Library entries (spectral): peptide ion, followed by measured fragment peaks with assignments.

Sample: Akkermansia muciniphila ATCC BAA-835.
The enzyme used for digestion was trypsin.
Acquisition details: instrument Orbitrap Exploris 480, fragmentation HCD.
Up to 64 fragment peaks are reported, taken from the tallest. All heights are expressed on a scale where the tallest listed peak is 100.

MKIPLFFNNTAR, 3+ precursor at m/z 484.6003
<pre>
#1 104.0529 10 = imm M
#2 115.0866 4
#3 120.0807 100 = imm F
#4 129.1021 18
#5 173.0919 2 = internal TA
#6 175.1188 9 = y1
#7 183.1491 11 = internal IP-CO
#8 211.1434 9 = internal IP
#9 221.1290 2
#10 221.6460 3
#11 229.0947 2 = internal NN
#12 246.1559 6 = y2
#13 251.1217 3
#14 260.1421 9 = b2
#15 262.1181 4 = internal FN
#16 267.1487 4
#17 270.1815 4
#18 278.1873 4
#19 329.2103 3
#20 344.6563 4
#21 347.2029 10 = y3
#22 351.7234 4
#23 355.2156 3 = b3-H2O
#24 358.2117 7 = internal PLF
#25 361.6825 3 = y6++
#26 367.2348 5
#27 373.2273 13 = b3
#28 417.2485 3
#29 441.2887 3
#30 444.2180 5 = y4-NH3
#31 446.2709 2
#32 452.3235 3 = internal KIPL
#33 457.2896 4
#34 461.2459 26 = y4
#35 470.2822 8 = b4
#36 475.2758 5
#37 480.3195 7
#38 498.7458 5
#39 505.2806 2 = internal PLFF
#40 514.3037 6
#41 520.2935 6
#42 531.7709 2 = y9-NH3++
#43 540.2841 6 = y9++
#44 541.2317 5
#45 555.3687 2 = a5
#46 558.2614 17 = y5-NH3
#47 575.2894 62 = y5
#48 583.3653 16 = b5
#49 586.2585 6
#50 599.3904 3
#51 617.3455 7
#52 627.3868 9
#53 688.2982 2
#54 689.4109 5
#55 705.3306 18 = y6-NH3
#56 722.3568 44 = y6
#57 730.4313 17 = b6
#58 733.3337 4
#59 764.4144 2
#60 836.4681 3
#61 852.3992 7 = y7-NH3
#62 869.4264 19 = y7
#63 982.5190 4 = y8
#64 1079.5660 3 = y9
</pre>
Match confidence: near certain

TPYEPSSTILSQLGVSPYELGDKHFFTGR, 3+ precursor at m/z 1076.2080
<pre>
#1 120.0808 9 = imm F
#2 129.1023 12
#3 136.0756 37 = imm Y
#4 171.1131 19 = a2
#5 173.1291 10
#6 199.1078 16 = b2
#7 233.1280 9 = internal PY-CO
#8 259.0925 9
#9 261.1236 10 = internal PY
#10 344.1599 9 = b3-H2O
#11 362.1715 26 = b3
#12 390.1654 24 = internal PYE
#13 463.2200 15 = a4
#14 480.2534 9 = y4
#15 491.2138 73 = b4
#16 545.2769 9
#17 627.3253 10 = y5
#18 764.3820 18 = y6
#19 783.8892 24 = y13++
#20 784.3800 18
#21 827.4037 26 = y14++
#22 833.0243 11
#23 833.5270 12
#24 892.4770 18 = y7
#25 905.4548 21 = y16++
#26 912.8044 14
#27 921.6984 11
#28 921.9487 15
#29 942.4861 10
#30 948.1420 13
#31 949.4594 10
#32 961.9919 12 = y17++
#33 976.4652 13 = b9
#34 1008.5190 11
#35 1026.5265 9
#36 1042.8588 14
#37 1054.4962 9
#38 1055.5248 11
#39 1061.5660 12
#40 1061.9144 9
#41 1064.5331 16 = y9
#42 1069.5516 21 = y19++
#43 1070.0200 11
#44 1070.2377 23
#45 1070.5574 49
#46 1089.5588 11 = b10
#47 1116.0745 14
#48 1116.5557 9
#49 1126.0916 21 = y20++
#50 1148.5906 9
#51 1157.9025 8
#52 1177.6078 11 = y10
#53 1183.1243 11
#54 1222.6187 19
#55 1223.1953 9
#56 1228.5892 63
#57 1233.6488 10
#58 1302.6351 9
#59 1320.6646 14
#60 1368.7111 100 = y25++
#61 1433.2288 10 = y26++
#62 1514.7572 11 = y27++
#63 1566.7733 19 = y13
#64 1653.7953 15 = y14
</pre>
Match confidence: near certain